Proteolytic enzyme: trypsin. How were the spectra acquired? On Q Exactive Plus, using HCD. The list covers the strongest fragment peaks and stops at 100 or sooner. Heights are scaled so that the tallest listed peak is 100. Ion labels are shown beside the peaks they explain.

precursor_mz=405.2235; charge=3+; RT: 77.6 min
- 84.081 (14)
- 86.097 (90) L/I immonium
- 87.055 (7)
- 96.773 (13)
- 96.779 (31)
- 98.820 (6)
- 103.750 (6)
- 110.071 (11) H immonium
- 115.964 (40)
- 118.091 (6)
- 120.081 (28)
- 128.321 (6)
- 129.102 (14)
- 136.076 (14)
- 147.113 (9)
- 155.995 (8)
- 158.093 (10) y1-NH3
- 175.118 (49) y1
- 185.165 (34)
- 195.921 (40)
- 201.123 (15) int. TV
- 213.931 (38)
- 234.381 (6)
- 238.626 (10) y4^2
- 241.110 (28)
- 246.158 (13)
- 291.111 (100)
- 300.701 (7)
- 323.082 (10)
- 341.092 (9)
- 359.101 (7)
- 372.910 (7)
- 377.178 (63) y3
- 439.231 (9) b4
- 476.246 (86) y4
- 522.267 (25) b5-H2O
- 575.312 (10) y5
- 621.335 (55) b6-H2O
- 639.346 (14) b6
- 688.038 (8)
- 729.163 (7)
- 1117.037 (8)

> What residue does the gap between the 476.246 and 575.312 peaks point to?
A residue mass of 99.068, that of valine (V), matches the observed gap of 99.066.

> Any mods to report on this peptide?
No modification to report.

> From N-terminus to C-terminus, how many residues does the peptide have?
Peptide length = 11 residues.

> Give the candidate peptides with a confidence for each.
* TSHITVVVSDR (confidence 0.99)

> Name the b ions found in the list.
b4 and b6.

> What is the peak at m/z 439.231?
At m/z 439.231 the ion is b4, which denotes the first 4 residues (TSHI), charge 1+.

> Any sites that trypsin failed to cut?
No site was missed.

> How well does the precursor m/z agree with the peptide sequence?
The mass error is +2.0 ppm, as the calculated m/z is 405.2227.